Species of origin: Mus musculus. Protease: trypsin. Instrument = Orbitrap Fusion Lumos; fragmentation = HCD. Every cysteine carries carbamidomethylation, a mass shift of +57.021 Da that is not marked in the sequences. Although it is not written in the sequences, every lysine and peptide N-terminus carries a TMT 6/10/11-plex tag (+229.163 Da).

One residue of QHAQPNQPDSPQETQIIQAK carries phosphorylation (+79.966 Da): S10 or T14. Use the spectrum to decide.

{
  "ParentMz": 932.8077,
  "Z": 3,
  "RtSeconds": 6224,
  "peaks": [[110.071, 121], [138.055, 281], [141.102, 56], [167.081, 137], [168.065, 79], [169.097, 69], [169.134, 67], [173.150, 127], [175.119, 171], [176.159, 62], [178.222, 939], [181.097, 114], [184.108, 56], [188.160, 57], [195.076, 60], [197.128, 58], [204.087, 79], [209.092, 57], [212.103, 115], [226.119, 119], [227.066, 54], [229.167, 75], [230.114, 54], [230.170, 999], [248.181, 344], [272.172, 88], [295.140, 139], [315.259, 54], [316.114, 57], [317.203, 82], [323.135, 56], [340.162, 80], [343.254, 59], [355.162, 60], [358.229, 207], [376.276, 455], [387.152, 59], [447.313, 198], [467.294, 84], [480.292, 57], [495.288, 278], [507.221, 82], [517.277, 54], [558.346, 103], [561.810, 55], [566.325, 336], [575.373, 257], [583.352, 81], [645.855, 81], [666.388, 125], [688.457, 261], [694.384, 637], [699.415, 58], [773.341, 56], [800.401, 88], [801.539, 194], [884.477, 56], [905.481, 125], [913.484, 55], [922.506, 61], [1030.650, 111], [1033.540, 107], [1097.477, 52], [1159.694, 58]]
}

The peptide is QHAQPNQPDS[+79.9663]PQETQIIQAK; the site is S10. The observation of y7 at 1030.650 and y8 at 1159.694 is consistent with S10 and inconsistent with T14.

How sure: 99%
Peak assignments: 376.276 y1 | 447.313 y2 | 575.373 y3 | 688.457 y4 | 801.539 y5 | 1030.650 y7 | 1159.694 y8 | 358.229 b1 | 495.288 b2 | 566.325 b3 | 694.384 b4 | 905.481 b6 | 1033.540 b7 | 517.277 b7^2 | 558.346 y3-NH3 | 467.294 a2 | 666.388 a4 | 340.162 int(QPN) | 355.162 int(PQE) | 110.071 imm. H | 230.170 whole tag